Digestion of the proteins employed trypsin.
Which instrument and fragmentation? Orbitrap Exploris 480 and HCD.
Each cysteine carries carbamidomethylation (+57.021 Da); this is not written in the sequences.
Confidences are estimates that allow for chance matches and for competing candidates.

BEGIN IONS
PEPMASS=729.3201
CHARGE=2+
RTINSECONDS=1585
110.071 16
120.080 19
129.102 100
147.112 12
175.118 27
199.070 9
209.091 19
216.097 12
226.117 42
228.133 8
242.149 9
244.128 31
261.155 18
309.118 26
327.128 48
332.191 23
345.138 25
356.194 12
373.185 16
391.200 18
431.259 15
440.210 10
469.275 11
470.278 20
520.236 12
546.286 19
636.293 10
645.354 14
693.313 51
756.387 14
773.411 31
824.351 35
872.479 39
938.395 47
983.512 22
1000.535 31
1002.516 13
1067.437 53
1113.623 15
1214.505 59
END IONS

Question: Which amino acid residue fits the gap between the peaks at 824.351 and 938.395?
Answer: With a residue mass of 114.043, asparagine (N) matches the gap of 114.044.

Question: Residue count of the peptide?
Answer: 12 residues.

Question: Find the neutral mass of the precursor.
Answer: 1456.626 Da, found by subtracting 1.00728 from the m/z and multiplying the difference by 2.

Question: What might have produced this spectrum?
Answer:
- DKFENMGACMVR | almost certain, 99%

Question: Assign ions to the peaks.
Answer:
y1 175.118
y5 636.293
y6 693.313
y7 824.351
y8 938.395
y9 1067.437
y10 1214.505
b2 244.128
b3 391.200
b4 520.236
b2-H2O 226.117
b3-H2O 373.185
Imm-F 120.080
Further peaks fit a co-eluting peptide: ESQIQVQVDVAGGK, charge 2, m/z 729.38; its peaks: y1 147.112, y3 261.155, y4 332.191, b3 345.138, y5 431.259, y6 546.286, y7 645.354, y8 773.411, y9 872.479, y10 1000.535, y11 1113.623